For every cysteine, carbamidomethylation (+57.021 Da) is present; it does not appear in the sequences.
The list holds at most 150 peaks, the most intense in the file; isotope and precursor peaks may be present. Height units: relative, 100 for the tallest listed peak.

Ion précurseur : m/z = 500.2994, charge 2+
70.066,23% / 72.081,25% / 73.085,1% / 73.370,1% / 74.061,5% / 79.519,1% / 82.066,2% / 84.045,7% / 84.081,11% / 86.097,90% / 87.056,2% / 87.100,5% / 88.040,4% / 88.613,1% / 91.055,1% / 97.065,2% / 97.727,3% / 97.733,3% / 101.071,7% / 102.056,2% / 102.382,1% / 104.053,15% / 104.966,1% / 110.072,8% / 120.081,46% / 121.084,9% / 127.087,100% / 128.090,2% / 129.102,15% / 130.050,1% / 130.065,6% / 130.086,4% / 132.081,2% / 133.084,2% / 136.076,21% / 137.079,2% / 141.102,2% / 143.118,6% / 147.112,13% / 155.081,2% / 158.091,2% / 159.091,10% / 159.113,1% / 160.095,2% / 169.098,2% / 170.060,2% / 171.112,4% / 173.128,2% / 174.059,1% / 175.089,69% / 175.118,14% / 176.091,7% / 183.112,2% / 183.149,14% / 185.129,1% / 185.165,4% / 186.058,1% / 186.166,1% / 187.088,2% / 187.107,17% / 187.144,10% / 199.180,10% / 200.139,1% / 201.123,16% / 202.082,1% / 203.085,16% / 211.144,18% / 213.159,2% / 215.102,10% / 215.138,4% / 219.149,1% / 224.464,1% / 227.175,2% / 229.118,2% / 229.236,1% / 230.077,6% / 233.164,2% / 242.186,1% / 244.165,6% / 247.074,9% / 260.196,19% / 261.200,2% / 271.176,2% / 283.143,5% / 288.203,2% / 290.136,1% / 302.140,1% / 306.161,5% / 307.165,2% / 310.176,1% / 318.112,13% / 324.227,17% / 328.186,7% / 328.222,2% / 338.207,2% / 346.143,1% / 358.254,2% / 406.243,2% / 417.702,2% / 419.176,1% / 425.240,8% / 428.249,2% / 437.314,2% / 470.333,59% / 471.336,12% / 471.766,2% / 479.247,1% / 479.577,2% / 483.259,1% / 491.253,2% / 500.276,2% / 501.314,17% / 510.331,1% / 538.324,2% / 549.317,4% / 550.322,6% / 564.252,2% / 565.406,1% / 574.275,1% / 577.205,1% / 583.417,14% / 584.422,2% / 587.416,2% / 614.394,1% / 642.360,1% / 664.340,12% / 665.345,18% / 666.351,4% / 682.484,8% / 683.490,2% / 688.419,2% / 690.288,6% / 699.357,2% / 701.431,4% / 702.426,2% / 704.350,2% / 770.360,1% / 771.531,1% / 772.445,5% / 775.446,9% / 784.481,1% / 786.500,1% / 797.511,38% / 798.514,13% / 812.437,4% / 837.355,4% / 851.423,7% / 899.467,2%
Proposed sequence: AMDVLPILK
Confidence: very high
Molecular formula: C46H82N10O12S | Share of listed intensity explained: 54% | Backbone bonds with an ion: 6 of 8 | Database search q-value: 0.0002 | Source protein: Triple functional domain protein (Trio, Q0KL02) | Neutral mass: 998.584 Da | Residues whose order the peaks leave open: A1-M2, P6-I7
Peak identities:
70.07,immonium P
72.08,immonium V
73.09,immonium V isotope
84.08,immonium K-NH3
86.10,immonium L/I
87.10,immonium L/I isotope
88.04,immonium D
104.05,immonium M
129.10,y1-H2O
130.09,y1-NH3
147.11,y1
175.09,a2
176.09,a2 isotope
183.15,LP-CO internal
185.17,VL-CO internal
186.17,VL-CO internal isotope
187.11,DV-CO internal
199.18,IL-CO internal
203.09,b2
211.14,LP internal
213.16,VL internal
215.10,DV internal
227.18,IL internal
242.19,y2-H2O
247.07,MD internal
260.20,y2
261.20,y2 isotope
318.11,b3
324.23,LPI internal
328.19,DVL internal
346.14,MDV internal
425.24,DVLP internal
437.31,LPIL internal
470.33,y4
471.34,y4 isotope
583.42,y5
584.42,y5 isotope
682.48,y6
683.49,y6 isotope
797.51,y7
798.51,y7 isotope

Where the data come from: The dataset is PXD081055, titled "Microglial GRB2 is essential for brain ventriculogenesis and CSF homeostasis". Taxon: Mus musculus. Whole brain lysed in RIPA, reduced, alkylated, chloroform/methanol precipitated, LysC/trypsin digested, C18 desalted; nanoLC (nanoACQUITY C18, 180 min gradient) on Q Exactive Plus, data-dependent top-20 HCD, label-free quantification. Proteolysis: trypsin. Setup: Q Exactive Plus, HCD.